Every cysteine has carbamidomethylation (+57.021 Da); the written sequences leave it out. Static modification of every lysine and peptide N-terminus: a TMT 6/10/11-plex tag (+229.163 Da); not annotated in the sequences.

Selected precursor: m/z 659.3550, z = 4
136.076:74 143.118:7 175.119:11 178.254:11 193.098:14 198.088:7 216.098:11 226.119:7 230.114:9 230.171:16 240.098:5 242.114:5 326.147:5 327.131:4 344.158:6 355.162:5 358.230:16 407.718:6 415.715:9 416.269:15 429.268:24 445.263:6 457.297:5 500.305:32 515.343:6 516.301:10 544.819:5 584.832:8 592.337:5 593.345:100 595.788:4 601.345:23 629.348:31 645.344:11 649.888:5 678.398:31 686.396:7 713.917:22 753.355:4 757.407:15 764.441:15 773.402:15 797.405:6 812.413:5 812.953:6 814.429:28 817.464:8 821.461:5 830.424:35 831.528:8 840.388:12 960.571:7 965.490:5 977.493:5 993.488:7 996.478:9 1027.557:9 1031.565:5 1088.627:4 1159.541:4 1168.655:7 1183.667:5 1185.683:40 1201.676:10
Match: no reliable match
Neutral mass: 2633.391 Da

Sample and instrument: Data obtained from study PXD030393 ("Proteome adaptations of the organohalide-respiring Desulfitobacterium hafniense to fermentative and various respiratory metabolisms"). This sample is of Desulfitobacterium hafniense DCB-2 origin. The sample: strain: DCB-2; material: cells; extract: OFF-Gel peptide fraction; fraction: 03. Protease for the digest: trypsin. The spectra come from Orbitrap Fusion Lumos, and fragmentation was by HCD.